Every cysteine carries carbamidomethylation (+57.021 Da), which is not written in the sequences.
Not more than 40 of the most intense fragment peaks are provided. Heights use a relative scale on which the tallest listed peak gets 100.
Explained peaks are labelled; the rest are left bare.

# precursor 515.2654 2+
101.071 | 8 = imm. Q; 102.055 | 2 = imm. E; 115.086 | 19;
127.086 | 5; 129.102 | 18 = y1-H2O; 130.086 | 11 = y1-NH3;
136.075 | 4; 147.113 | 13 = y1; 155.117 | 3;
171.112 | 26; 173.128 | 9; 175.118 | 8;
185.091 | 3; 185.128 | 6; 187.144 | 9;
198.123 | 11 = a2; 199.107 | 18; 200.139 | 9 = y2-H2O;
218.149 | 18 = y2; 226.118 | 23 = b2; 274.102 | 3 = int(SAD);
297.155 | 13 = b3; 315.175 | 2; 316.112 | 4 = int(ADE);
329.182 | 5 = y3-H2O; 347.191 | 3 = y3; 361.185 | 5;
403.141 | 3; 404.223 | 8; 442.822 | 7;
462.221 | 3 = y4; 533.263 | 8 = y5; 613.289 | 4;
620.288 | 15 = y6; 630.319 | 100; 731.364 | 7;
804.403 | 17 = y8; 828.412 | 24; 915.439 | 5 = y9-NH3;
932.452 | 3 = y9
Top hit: PQAISADEAK
Chance of being right: 0.99
Mods: none
Chemical formula: C43H72N12O17
Bond coverage: 9 of 9
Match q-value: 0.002
Observed mass: 1028.516 Da
Order not shown by the fragments: none

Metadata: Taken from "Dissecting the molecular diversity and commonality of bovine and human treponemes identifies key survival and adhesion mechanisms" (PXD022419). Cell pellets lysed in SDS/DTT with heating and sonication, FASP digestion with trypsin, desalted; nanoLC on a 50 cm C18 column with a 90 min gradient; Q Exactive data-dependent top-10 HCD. Protease: trypsin. Mass spectrometer: Q Exactive.